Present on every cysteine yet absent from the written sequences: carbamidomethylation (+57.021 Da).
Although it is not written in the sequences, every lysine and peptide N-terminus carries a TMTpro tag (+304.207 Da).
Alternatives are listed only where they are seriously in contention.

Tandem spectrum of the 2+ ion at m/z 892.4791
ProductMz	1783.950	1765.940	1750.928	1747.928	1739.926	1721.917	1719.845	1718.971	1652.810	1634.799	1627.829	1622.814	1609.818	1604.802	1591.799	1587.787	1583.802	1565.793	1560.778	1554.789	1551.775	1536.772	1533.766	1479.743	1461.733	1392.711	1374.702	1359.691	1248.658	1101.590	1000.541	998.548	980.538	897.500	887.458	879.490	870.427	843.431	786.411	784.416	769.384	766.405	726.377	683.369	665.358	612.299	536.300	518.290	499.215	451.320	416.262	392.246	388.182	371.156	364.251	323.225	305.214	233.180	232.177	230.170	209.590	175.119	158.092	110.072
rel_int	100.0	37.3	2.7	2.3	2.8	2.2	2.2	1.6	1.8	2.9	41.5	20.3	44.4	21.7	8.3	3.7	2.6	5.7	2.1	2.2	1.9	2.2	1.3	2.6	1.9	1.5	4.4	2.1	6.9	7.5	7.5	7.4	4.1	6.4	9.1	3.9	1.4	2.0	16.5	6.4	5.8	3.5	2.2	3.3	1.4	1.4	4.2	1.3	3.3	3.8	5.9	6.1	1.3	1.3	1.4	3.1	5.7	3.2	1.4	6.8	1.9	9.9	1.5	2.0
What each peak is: no ion series assigned
Possible sequences: no confident match
Observed mass: 1782.944 Da

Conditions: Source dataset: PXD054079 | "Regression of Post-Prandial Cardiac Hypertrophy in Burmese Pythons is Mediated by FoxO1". Organism of origin: Python bivittatus. Sample details: material: heart ventricle tissue; mixed: pooled feeding timepoints (TMT multiplex). Digest: trypsin. Measurements were performed with Q Exactive HF-X as the instrument. Fragment m/z values are singly charged equivalents where a charge could be assigned, and as recorded otherwise.